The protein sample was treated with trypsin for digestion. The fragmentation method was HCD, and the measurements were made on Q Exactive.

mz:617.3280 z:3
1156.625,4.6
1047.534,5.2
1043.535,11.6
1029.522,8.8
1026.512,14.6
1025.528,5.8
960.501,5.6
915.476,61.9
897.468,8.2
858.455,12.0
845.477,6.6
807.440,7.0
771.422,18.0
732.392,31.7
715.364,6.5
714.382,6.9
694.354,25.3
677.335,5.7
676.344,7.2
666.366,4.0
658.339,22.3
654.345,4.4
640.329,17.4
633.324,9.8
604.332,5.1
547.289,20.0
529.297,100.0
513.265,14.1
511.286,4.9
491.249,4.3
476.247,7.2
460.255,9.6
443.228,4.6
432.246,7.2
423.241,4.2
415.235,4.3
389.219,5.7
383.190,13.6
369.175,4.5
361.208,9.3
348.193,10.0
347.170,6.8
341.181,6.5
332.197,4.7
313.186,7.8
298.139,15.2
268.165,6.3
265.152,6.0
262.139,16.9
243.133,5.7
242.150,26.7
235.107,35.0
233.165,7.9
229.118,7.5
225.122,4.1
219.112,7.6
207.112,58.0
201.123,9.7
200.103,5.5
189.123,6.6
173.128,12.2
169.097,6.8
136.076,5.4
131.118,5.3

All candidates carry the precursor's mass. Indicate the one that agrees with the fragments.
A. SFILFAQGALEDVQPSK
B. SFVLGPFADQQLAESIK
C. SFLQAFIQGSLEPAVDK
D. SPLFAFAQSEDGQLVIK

C, SFLQAFIQGSLEPAVDK.

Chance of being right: 0.99
Ions assigned: y2 (262.139) | y3 (361.208) | y4 (432.246) | y5 (529.297) | y5++ (265.152) | y6 (658.339) | y7 (771.422) | y8 (858.455) | y9 (915.476) | y10 (1043.535) | y11 (1156.625) | b2 (235.107) | b3 (348.193) | b4 (476.247) | b5 (547.289) | b6 (694.354) | b7 (807.440) | y5-H2O (511.286) | y6-H2O (640.329) | y9-H2O (897.468) | y10-H2O (1025.528) | y10-NH3 (1026.512) | y10-H2O++ (513.265) | b6-H2O (676.344) | b6-NH3 (677.335) | a2 (207.112) | int. PA (169.097) | int. SL-CO (173.128) | int. QA (200.103) | int. SL (201.123) | int. AF (219.112) | int. LE-H2O (225.122) | int. LQ (242.150) | int. LE (243.133) | int. PAV (268.165) | int. EPA (298.139) | int. LQA (313.186) | int. AFI (332.197) | int. QAF (347.170) | int. PAVD (383.190) | int. FLQ (389.219) | int. FLQA (460.255)